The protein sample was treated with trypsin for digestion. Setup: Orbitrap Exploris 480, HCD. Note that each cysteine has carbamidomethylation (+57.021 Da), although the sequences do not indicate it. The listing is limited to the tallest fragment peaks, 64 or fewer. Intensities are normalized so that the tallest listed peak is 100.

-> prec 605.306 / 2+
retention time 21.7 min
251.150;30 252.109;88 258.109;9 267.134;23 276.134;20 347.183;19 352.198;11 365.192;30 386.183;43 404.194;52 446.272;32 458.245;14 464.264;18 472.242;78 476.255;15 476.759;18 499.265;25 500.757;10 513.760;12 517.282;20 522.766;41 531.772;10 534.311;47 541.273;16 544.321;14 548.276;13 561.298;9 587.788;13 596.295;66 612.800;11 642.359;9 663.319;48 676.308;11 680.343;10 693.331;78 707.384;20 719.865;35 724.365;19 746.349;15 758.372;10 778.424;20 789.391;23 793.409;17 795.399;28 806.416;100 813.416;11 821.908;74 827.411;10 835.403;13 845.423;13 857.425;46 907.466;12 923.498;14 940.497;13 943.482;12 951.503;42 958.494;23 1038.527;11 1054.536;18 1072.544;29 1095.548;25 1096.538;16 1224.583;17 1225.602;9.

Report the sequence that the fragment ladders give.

For the precursor at m/z 605.306 in charge state 2+, the neutral mass is 1208.597 Da.

y ions, from the C-terminus, starting at water plus a proton (19.018):
y2 267.134: +248.116 = maybe F + T; order not shown
y3 404.194: +137.060 = H
y4 517.282: +113.088 = L/I
y6 746.349: +229.067 = maybe D + N; order not shown
y7 845.423: +99.074 = V
y8 958.494: +113.071 = L/I
y9 1072.544: +114.050 = N
Step from the final y ion to the whole peptide (MH+): 137.06 = H

b ladder (N-terminus first), start = proton (1.007):
b2 252.109: +251.102 = maybe H + N; order not shown
b3 365.192: +113.083 = L/I
b4 464.264: +99.072 = V
b6 693.331: +229.067 = maybe D + N; order not shown
b7 806.416: +113.085 = L/I
b8 943.482: +137.066 = H
What remains between the final b ion and the whole peptide (MH+, less water)? 248.11 = maybe F + T; order not shown

The steps fix HNLV{229.067}LH{248.116}, where a mass stands for residues that they leave open. L stands for leucine or isoleucine, which have the same mass.

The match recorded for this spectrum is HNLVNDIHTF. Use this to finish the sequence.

229.067 = ND (calculated 229.070)
248.116 = TF (calculated 248.116)
Total: 1208.594 Da calculated, 1208.597 Da from the precursor.

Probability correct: 0.99
Marked peaks: 806.416 (b7), 252.109 (b2), 472.242 (b8 2+), 693.331 (b6), 596.295 (precursor-H2O 2+), 404.194 (y3), 386.183 (y3-H2O), 522.766 (b9 2+), 251.150 (int. IH), 365.192 (b3), 1072.544 (y9), 499.265 (y4-H2O), 789.391 (b7-NH3), 958.494 (y8), 267.134 (y2), 778.424 (a7), 517.282 (y4), 347.183 (b3-H2O), 1054.536 (y9-H2O), 464.264 (b4), 746.349 (y6), 940.497 (y8-H2O), 845.423 (y7), 513.760 (b9-H2O 2+), 943.482 (b8), 676.308 (b6-NH3), 352.198 (int. IHT), 827.411 (y7-H2O)